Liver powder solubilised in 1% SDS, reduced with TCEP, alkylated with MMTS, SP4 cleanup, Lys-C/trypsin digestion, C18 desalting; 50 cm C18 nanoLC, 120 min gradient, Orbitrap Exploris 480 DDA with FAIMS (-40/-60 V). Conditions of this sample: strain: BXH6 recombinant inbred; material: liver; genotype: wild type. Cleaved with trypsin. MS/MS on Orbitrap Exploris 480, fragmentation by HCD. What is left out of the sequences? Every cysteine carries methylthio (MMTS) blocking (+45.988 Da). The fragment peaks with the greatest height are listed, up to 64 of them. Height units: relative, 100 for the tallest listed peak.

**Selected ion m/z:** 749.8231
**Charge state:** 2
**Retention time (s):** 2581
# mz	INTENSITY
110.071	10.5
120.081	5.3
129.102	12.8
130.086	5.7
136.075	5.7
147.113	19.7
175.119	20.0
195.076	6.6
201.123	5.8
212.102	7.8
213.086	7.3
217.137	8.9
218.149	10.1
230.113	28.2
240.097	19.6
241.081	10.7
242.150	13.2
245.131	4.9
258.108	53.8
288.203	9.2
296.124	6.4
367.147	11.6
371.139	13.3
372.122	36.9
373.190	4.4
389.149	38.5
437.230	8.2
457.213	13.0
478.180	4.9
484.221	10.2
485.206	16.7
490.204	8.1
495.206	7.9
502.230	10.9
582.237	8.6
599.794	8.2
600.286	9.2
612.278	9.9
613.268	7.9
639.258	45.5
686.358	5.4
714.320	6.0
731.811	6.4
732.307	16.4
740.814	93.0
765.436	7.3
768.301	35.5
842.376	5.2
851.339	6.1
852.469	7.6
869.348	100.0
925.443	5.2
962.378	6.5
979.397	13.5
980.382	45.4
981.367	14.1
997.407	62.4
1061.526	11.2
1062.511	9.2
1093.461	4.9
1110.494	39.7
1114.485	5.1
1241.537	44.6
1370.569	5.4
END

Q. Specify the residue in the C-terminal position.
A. Lysine, written K.

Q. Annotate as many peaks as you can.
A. y_1 +K 147.113; y_2 +A 218.149; y_3 +C 367.147; y_4 +Q 495.206; y_5 +S 582.237; y_6 +G 639.258; y_7 +E 768.301; y_8 +T 869.348; y_9 +Q 997.407; y_10 +L 1110.494; y_11 +M 1241.537; y_12 +E 1370.569; b_2 +QE 258.108; b_3 +M 389.149; b_4 +L 502.230; y_1-H2O 129.102; y_1-NH3 130.086; y_2-NH3 201.123; y_4-NH3 478.180; y_8-H2O 851.339; y_9-H2O 979.397; y_9-NH3 980.382; y_9-H2O++ 490.204; y_10-NH3 1093.461; b_2-H2O 240.097; b_2-NH3 241.081; b_3-H2O 371.139; b_3-NH3 372.122; b_4-H2O 484.221; b_4-NH3 485.206; b_5-H2O 612.278; b_5-NH3 613.268; b_7-H2O 842.376; b_10-H2O 1114.485; a_2 230.113; precursor-H2O++ 740.814; int(ML-CO) 217.137; int(LQ) 242.150; int(ML) 245.131; int(MLQ) 373.190

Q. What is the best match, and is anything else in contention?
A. QEMLQTEGSQCAK [confident]

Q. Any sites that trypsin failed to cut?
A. Missed cleavages: none.

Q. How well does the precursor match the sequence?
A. The computed m/z is 749.8204; the error is therefore +3.6 ppm.

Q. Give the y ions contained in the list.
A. y1, y2, y3, y4, y5, y6, y7, y8, y9, y10, y11 and y12.